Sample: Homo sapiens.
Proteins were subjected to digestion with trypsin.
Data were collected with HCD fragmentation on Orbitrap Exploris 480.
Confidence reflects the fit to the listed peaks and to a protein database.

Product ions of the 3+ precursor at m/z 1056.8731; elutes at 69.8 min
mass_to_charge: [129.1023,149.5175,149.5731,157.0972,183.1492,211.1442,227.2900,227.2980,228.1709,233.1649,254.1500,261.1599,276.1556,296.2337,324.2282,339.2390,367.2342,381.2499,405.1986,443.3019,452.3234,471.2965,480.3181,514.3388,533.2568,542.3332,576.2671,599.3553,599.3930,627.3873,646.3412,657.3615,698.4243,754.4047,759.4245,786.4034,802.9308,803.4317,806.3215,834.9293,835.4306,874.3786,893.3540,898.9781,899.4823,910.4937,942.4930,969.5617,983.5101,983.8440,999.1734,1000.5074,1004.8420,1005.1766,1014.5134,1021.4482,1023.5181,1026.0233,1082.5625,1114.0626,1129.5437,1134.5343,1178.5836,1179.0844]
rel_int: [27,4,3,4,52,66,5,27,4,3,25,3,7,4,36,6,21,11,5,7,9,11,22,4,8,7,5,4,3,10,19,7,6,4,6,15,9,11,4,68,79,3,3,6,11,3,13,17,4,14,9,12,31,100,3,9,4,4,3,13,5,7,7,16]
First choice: GVPIIFADELDDSKPPPSSSM(ox)PLILQEEK
Reliability: confident, 99%
Calculated mass: 3167.5948 Da
Precursor mass error: +0.8 ppm
Intensity explained: 69%
Bonds covered: 17 of 28
Protein match: Dystroglycan 1 (DAG1, Q14118)
Residues: 795-823
Protein's organism: Homo sapiens
Explained peaks: 129.1023 -> a2, 157.0972 -> b2, 254.1500 -> b3, 276.1556 -> y2, 324.2282 -> int. PII, 339.2390 -> a4, 367.2342 -> b4, 405.1986 -> y3, 452.3234 -> a5, 471.2965 -> int. PIIF, 480.3181 -> b5, 533.2568 -> y4, 542.3332 -> int. PIIFA, 599.3930 -> a6, 627.3873 -> b6, 646.3412 -> y5, 657.3615 -> int. PIIFAD, 698.4243 -> b7, 754.4047 -> y14-CH4SO 2+, 759.4245 -> y6, 786.4034 -> y14 2+, 802.9308 -> y15-CH4SO 2+, 803.4317 -> y15-CH4SO 2+ M+1, 834.9293 -> y15 2+, 835.4306 -> y15 2+ M+1, 898.9781 -> y16 2+, 899.4823 -> y16 2+ M+1, 942.4930 -> b9, 969.5617 -> y8, 1004.8420 -> y27 3+, 1005.1766 -> y27 3+ M+1, 1114.0626 -> y20 2+, 1178.5836 -> y21 2+, 1179.0844 -> y21 2+ M+1